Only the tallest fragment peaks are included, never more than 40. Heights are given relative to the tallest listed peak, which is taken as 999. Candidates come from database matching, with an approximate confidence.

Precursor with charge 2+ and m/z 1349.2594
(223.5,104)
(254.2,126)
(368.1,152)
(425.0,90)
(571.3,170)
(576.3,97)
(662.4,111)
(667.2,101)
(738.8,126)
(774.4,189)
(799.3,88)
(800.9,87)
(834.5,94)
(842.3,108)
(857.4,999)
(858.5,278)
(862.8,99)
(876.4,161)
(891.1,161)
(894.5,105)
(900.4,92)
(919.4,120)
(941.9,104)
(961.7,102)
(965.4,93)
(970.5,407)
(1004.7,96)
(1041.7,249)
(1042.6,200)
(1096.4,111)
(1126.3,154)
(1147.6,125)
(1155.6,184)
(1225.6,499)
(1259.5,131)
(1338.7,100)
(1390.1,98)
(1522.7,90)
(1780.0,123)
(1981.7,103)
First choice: LVISASM[Oxidation]TVQELALALAIPETEIIR
Confidence: 90%
Modifications: oxidation on M7
Precursor error: +0.3 ppm
Share of listed intensity explained: 49%
Cleavages seen: 7 of 24
Protein match: Translation initiation factor IF-2 (infB, Q10XM3)
Location: 475-499
Species: Trichodesmium erythraeum
Order taken from the database: L1-S6, M7-V9, Q10-A13, A15-L16, P19-R25
Fragment matches:
(223.5,104) [?]
(254.2,126) [?]
(368.1,152) [?]
(425.0,90) [?]
(571.3,170) [b6]
(576.3,97) [?]
(662.4,111) [?]
(667.2,101) [?]
(738.8,126) [?]
(774.4,189) [?]
(799.3,88) [?]
(800.9,87) [?]
(834.5,94) [?]
(842.3,108) [?]
(857.4,999) [y7]
(858.5,278) [y7 isotope]
(862.8,99) [?]
(876.4,161) [?]
(891.1,161) [?]
(894.5,105) [?]
(900.4,92) [b9-H2O]
(919.4,120) [?]
(941.9,104) [?]
(961.7,102) [?]
(965.4,93) [?]
(970.5,407) [y8]
(1004.7,96) [?]
(1041.7,249) [y9]
(1042.6,200) [y9 isotope]
(1096.4,111) [?]
(1126.3,154) [?]
(1147.6,125) [a11]
(1155.6,184) [?]
(1225.6,499) [y11]
(1259.5,131) [?]
(1338.7,100) [y12]
(1390.1,98) [?]
(1522.7,90) [?]
(1780.0,123) [y16]
(1981.7,103) [?]

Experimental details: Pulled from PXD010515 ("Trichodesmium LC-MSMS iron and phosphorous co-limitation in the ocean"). Sample species: Trichodesmium erythraeum IMS101. Experimental condition: strain: IMS101. enzyme=trypsin. Measured on Orbitrap Fusion. Fragment tolerance: 0.5 m/z.